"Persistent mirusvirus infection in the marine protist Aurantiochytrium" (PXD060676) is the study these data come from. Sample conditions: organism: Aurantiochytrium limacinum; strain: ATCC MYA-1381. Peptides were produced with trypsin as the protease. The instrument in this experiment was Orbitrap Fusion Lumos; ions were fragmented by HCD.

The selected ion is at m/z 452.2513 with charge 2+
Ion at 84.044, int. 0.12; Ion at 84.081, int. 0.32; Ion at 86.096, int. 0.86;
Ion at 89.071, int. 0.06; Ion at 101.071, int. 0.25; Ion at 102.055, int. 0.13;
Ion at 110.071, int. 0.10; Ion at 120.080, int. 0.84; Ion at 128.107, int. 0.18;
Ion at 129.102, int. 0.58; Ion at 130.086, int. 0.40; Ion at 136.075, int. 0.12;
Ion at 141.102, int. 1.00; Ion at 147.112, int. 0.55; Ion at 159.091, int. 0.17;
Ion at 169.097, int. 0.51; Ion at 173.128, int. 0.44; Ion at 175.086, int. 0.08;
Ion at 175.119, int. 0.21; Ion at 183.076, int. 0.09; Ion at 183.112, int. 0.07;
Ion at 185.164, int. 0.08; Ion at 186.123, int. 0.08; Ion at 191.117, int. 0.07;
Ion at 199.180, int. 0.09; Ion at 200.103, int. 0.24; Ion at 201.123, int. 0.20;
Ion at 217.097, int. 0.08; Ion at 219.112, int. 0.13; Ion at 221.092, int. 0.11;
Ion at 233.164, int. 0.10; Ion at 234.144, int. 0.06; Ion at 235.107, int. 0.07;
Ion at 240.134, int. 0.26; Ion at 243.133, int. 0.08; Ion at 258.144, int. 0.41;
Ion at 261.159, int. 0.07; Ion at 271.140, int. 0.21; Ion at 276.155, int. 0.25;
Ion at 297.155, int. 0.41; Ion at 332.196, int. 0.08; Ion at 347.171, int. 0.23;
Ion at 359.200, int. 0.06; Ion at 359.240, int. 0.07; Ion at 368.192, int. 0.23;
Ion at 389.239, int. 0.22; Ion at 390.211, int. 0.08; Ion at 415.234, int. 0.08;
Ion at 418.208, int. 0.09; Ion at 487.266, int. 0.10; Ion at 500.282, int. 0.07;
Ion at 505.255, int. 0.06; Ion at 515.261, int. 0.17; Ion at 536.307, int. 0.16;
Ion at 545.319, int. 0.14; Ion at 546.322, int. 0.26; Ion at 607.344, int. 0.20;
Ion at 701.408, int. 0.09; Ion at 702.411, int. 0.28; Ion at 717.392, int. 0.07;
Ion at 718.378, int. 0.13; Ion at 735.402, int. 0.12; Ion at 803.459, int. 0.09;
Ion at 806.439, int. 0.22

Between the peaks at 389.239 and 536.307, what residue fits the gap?
Between the peaks lies a gap of 147.068, matching phenylalanine (F), for which the residue mass is 147.068.

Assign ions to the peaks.
147.11: y1, 276.16: y2, 389.24: y3, 536.31: y4, 607.34: y5, 735.40: y6, 806.44: y7, 169.10: b2, 297.16: b3, 368.19: b4, 515.26: b5, 129.10: y1-H2O, 130.09: y1-NH3, 258.14: y2-H2O, 717.39: y6-H2O, 718.38: y6-NH3, 359.20: y6-H2O^2, 141.10: a2, 487.27: a5, 191.12: internal-AF-CO, 200.10: internal-AQ, 219.11: internal-AF, 233.16: internal-FI-CO, 243.13: internal-IE, 261.16: internal-FI, 271.14: internal-AQA, 332.20: internal-AFI, 347.17: internal-QAF, 418.21: internal-AQAF, 84.04: imm. E-H2O, 84.08: imm. K-NH3, 86.10: imm. L/I, 101.07: imm. Q, 102.06: imm. E, 120.08: imm. F

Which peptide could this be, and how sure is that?
PAQAFIEK
Est. probability: 99%